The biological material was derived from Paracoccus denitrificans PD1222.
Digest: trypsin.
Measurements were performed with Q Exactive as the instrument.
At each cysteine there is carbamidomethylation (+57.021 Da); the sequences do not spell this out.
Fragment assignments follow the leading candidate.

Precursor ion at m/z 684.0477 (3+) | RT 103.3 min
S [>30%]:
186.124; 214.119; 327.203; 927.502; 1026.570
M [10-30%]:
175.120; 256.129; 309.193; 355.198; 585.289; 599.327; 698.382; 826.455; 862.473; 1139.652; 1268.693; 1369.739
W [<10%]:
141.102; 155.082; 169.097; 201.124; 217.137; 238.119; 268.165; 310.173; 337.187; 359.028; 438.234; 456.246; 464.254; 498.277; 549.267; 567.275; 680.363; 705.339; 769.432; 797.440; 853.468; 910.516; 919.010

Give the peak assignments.
155.08	internal PG
175.12	y1+
186.12	a2+
201.12	internal TV
214.12	b2+
238.12	internal PGT-H2O
256.13	internal PGT
268.17	internal LPG
309.19	b3-H2O+
310.17	b3-NH3+
327.20	b3+
355.20	internal PGTV
456.25	internal PGTVT
464.25	y9++
498.28	y4+
585.29	internal PGTVTE
599.33	y5+
769.43	y7+
826.46	y8+
853.47	y17-H2O++
862.47	y17++
919.01	y18++
927.50	y9+
1026.57	y10+
1139.65	y11+
1268.69	y12+
1369.74	y13+

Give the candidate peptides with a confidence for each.
NVLPGTVTEIVTGAVTSHVR - 0.99

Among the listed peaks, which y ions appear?
y1, y4, y5, y7, y8, y9, y10, y11, y12, y13, y17 and y18.

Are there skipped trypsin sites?
Zero missed sites.

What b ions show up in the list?
b2 and b3.

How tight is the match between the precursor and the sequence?
m/z (calc) = 684.0479; error = -0.3 ppm.